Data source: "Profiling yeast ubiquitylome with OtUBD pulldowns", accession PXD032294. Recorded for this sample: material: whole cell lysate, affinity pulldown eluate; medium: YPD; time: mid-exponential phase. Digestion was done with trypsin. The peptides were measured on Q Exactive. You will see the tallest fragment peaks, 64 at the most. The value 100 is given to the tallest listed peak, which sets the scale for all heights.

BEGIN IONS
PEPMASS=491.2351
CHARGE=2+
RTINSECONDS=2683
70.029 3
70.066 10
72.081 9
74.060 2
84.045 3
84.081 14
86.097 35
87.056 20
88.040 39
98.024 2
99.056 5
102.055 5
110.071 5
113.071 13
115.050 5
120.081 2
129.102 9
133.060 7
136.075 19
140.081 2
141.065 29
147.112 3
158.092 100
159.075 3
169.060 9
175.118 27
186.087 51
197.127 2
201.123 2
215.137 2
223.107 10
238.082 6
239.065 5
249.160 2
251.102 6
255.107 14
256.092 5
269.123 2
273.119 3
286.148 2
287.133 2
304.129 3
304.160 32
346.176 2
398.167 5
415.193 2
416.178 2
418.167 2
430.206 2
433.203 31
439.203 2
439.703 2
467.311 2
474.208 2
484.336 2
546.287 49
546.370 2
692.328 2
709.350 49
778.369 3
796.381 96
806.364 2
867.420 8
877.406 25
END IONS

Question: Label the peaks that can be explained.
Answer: y1 +R = 175.118; y2 +E = 304.160; y3 +E = 433.203; y4 +L = 546.287; y5 +Y = 709.350; y6 +S = 796.381; y7 +A = 867.420; b2 +NA = 186.087; b3 +S = 273.119; y2-H2O = 286.148; y2-NH3 = 287.133; y3-H2O = 415.193; y3-NH3 = 416.178; y5-NH3 = 692.328; y5-H2O++ = 346.176; y6-H2O = 778.369; b2-NH3 = 169.060; b3-H2O = 255.107; b3-NH3 = 256.092; b4-H2O = 418.167; a1 = 87.056; a2 = 158.092; internal-AS-H2O = 141.065; internal-AS = 159.075; internal-SY-CO = 223.107; internal-SY = 251.102; Imm-E-H2O = 84.045; Imm-L/I = 86.097; Imm-E = 102.055; Imm-Y = 136.075

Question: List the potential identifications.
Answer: NASYLEER
Certainty: very high

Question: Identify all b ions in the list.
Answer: b2 and b3.

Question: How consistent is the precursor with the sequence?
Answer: Error in ppm: -0.7 (calculated m/z 491.2354).

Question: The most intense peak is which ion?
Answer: m/z 158.092 = a2; the first 2 residues (NA), charge 1+, minus CO.

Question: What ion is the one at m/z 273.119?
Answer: m/z 273.119 is due to b3, that is, the first 3 residues (NAS), charge 1+.